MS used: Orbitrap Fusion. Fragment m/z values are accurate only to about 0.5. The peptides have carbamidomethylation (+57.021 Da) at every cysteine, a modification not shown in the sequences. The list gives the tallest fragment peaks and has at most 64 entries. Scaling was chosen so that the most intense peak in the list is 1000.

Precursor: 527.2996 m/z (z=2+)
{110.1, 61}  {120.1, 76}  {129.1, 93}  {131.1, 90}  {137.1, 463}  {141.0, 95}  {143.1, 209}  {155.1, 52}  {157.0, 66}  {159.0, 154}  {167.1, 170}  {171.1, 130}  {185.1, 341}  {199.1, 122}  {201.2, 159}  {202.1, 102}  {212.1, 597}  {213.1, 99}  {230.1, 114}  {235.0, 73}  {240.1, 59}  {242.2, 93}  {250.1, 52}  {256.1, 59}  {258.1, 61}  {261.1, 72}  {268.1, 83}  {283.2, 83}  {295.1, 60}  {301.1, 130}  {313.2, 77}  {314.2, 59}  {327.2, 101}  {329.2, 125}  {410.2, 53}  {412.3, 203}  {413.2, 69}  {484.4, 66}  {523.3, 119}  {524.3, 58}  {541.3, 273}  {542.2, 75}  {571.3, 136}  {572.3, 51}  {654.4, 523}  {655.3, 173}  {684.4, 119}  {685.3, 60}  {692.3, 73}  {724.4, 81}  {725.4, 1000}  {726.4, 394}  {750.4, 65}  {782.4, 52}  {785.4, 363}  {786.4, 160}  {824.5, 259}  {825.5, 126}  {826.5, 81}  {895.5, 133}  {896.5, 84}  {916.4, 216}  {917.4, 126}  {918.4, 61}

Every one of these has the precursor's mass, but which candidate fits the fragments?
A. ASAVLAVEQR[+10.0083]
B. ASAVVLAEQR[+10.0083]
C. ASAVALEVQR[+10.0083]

Best fit: C

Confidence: near certain
Fragment ions:
y1: 185.1
y2: 313.2
y3: 412.3
y4: 541.3
y5: 654.4
y6: 725.4
y7: 824.5
y8: 895.5
b2: 159.0
b3: 230.1
b4: 329.2
y1-H2O: 167.1
y2-H2O: 295.1
y4-H2O: 523.3
b2-H2O: 141.0
b3-H2O: 212.1
a2: 131.1
a4: 301.1
y3 iso1: 413.2
y4 iso1: 542.2
y5 iso1: 655.3
y6 iso1: 726.4
y7 iso1: 825.5
y8 iso1: 896.5